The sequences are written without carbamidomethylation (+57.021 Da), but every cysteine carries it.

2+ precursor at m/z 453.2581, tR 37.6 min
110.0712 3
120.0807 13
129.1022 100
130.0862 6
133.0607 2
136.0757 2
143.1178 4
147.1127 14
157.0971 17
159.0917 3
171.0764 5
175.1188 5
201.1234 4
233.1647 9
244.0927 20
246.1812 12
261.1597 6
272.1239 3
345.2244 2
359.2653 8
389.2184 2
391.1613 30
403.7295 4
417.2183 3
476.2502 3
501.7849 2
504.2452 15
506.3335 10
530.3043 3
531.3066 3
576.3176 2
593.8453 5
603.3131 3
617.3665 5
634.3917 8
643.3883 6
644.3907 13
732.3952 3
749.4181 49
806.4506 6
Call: GVDQFLVK
Match confidence: firm, 99%
Lower-ranked matches: none
PTMs: none
Bond coverage: 6 of 7
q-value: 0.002
Protein: Elongation factor 2 (EEF2, P13639)
Protein positions: 474-481
Termini: one end was not made by the enzyme
Order not fixed by the main ion series: G1-V2
Peak annotations:
110.0712 3 ?
120.0807 13 immonium F
129.1022 100 a2
130.0862 6 y1-NH3
133.0607 2 ?
136.0757 2 ?
143.1178 4 ?
147.1127 14 y1
157.0971 17 b2
159.0917 3 ?
171.0764 5 ?
175.1188 5 ?
201.1234 4 ?
233.1647 9 internal FL-CO
244.0927 20 internal DQ
246.1812 12 y2
261.1597 6 internal FL
272.1239 3 b3
345.2244 2 ?
359.2653 8 y3
389.2184 2 internal QFL
391.1613 30 internal DQF
403.7295 4 ?
417.2183 3 ?
476.2502 3 ?
501.7849 2 ?
504.2452 15 internal DQFL
506.3335 10 y4
530.3043 3 ?
531.3066 3 ?
576.3176 2 ?
593.8453 5 ?
603.3131 3 ?
617.3665 5 y5-NH3
634.3917 8 y5
643.3883 6 ?
644.3907 13 ?
732.3952 3 y6-NH3
749.4181 49 y6
806.4506 6 ?

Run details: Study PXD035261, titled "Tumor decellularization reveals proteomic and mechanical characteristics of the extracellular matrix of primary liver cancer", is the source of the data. Sample organism: Homo sapiens. The peptides result from digestion with trypsin. MS/MS on Orbitrap Fusion Lumos, fragmentation by HCD.